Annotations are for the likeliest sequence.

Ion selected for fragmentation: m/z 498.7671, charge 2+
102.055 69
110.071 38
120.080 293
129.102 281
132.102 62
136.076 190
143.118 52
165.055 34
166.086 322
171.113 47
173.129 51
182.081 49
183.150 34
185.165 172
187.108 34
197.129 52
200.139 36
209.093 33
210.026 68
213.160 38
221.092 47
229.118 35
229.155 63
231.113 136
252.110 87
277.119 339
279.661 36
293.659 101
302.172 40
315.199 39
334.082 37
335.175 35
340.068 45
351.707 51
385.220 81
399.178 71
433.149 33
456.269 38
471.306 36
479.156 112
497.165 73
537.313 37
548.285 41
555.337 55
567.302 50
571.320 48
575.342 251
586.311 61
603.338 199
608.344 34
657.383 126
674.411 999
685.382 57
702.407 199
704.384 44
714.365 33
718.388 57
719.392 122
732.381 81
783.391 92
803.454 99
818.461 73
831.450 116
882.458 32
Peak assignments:
mz,ion
166.086,y1 +F
456.269,b4
603.338,b5 +F
302.172,b5 2+
702.407,b6 +V
351.707,b6 2+
831.450,b7 +E
277.119,y2-H2O
586.311,b5-NH3
293.659,b5-NH3 2+
685.382,b6-NH3
575.342,a5
674.411,a6
803.454,a7
102.055,imm(E)
120.080,imm(F)
Best hit: KRGNFVEF - 0.98
Mods: none
Formula: C46H69N13O12
Monoisotopic mass: 995.5189 Da
Share of listed intensity explained: 51%
Species: Caenorhabditis elegans
Observed mass: 995.520 Da

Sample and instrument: Origin (species): Caenorhabditis elegans. Sample details: strain: syp-4::ha(ie29); gfp::cosa-1(meIs8); genotype: HA-tagged SYP-4, GFP-tagged COSA-1; material: meiotic nuclei from germline; time: young adult (48 hours after L1); medium: peptone-enriched nematode growth medium with E. coli OP50; treatment: bait: anti-HA antibody (SYP-4::HA); extract: anti-HA immunoprecipitation, in-gel digestion. For digestion, chymotrypsin was used.